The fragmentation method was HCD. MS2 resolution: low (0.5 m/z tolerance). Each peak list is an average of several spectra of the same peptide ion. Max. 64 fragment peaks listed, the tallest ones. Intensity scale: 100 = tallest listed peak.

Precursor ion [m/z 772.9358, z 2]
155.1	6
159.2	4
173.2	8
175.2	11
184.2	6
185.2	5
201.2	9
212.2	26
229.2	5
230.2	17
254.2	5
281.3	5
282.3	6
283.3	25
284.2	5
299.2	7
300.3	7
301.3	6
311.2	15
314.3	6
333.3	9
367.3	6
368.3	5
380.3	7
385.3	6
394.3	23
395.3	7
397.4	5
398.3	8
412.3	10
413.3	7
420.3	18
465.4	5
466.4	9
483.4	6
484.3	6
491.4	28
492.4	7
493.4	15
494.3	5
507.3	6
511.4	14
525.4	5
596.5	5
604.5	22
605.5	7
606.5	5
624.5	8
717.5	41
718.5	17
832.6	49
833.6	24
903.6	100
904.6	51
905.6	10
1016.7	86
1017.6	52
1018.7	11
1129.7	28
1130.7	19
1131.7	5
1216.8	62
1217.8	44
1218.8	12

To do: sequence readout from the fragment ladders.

Precursor neutral mass is 1543.857 Da (m/z 772.9358, charge state 2+).

Starting from water plus a proton (19.018), the y series reads from the C-terminus:
y1 175.2: +156.2 = R
y3 333.3: +158.1 = a gap that could be A + S, or G + T
y4 420.3: +87.0 = S
y5 491.4: +71.1 = A
y6 604.5: +113.1 = L/I
y7 717.5: +113.0 = L/I
y8 832.6: +115.1 = D
y9 903.6: +71.0 = A
y10 1016.7: +113.1 = L/I
y11 1129.7: +113.0 = L/I
y12 1216.8: +87.1 = S
Delta mass, final y ion to intact peptide (MH+): 328.1 = a gap that this step does not resolve

That gives [328.1]SLLADLLAS[158.1]R; these steps do not settle the rest. Mass does not tell L from I, so L stands for either.

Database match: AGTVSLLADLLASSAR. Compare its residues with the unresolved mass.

The gap of 328.1 is AGTV, calculated 328.175.
The gap of 158.1 is SA, calculated 158.069.
Whole peptide: calculated 1543.857 Da, measured 1543.857.

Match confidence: 0.99
Peak assignments: 175.2 y1, 333.3 y3, 420.3 y4, 491.4 y5, 604.5 y6, 717.5 y7, 832.6 y8, 903.6 y9, 1016.7 y10, 1129.7 y11, 1216.8 y12, 230.2 b3, 229.2 y2-NH3, 212.2 b3-H2O, 311.2 b4-H2O, 398.3 b5-H2O, 511.4 b6-H2O, 624.5 b7-H2O, 492.4 y5 M+1, 605.5 y6 M+1, 718.5 y7 M+1, 833.6 y8 M+1, 904.6 y9 M+1, 1017.6 y10 M+1, 1130.7 y11 M+1, 1217.8 y12 M+1